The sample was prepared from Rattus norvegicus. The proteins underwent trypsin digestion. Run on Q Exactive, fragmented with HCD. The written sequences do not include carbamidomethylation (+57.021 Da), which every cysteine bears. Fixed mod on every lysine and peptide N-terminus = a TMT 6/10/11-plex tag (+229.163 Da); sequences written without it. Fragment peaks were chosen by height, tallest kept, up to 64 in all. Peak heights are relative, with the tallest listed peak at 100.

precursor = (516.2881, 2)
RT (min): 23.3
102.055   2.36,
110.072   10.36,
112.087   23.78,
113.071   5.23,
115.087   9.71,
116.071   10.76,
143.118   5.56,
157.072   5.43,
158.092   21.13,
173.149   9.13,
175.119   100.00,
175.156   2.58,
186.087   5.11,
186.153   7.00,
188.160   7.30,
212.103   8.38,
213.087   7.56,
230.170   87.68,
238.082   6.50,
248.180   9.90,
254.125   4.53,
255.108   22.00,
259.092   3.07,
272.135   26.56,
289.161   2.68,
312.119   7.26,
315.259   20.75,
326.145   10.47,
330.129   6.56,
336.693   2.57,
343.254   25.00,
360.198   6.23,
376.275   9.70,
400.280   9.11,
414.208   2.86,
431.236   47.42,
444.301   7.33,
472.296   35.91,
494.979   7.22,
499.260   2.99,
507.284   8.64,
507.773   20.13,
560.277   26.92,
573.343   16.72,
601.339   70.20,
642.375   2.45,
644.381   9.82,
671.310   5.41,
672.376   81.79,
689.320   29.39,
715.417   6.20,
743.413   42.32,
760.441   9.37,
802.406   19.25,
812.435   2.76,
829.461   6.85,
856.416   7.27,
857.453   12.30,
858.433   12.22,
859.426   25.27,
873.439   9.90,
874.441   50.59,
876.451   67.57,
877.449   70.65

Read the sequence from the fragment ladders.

The precursor sits at m/z 516.2881 with charge 2+, so the neutral mass is 1030.562 Da.

The y series goes from the C-terminus, and its starting value is water plus a proton (19.018):
y1 175.119: +156.101 = R
y2 289.161: +114.042 = N
y3 360.198: +71.037 = A
y4 431.236: +71.038 = A
y5 560.277: +129.041 = E
y6 689.320: +129.043 = E
Last y ion to MH+: 342.25 = L/I with the terminal +229.16

b ions read from the N-terminal end; the starting point is a proton (1.007):
b1 343.254: +342.247 = L/I with the terminal +229.16
b2 472.296: +129.042 = E
b3 601.339: +129.043 = E
b4 672.376: +71.037 = A
b5 743.413: +71.037 = A
b6 857.453: +114.040 = N
(MH+ - H2O) less the final b ion: 156.11 = R

The matched peptide is LEEAANR, calculated mass 1030.561 Da. Note that the steps do not separate L from I.

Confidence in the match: 0.99
Peak identities:
- 175.119: y1
- 289.161: y2
- 360.198: y3
- 431.236: y4
- 560.277: y5
- 689.320: y6
- 343.254: b1
- 472.296: b2
- 601.339: b3
- 672.376: b4
- 743.413: b5
- 857.453: b6
- 158.092: y1-NH3
- 272.135: y2-NH3
- 414.208: y4-NH3
- 671.310: y6-H2O
- 315.259: a1
- 444.301: a2
- 573.343: a3
- 644.381: a4
- 715.417: a5
- 829.461: a6
- 507.284: precursor-H2O²⁺
- 507.773: precursor-NH3²⁺
- 186.087: internal AN
- 259.092: internal EE
- 312.119: internal EEA-H2O
- 330.129: internal EEA
- 102.055: Imm-E
- 112.087: Imm-R-NH3
- 230.170: cleaved tag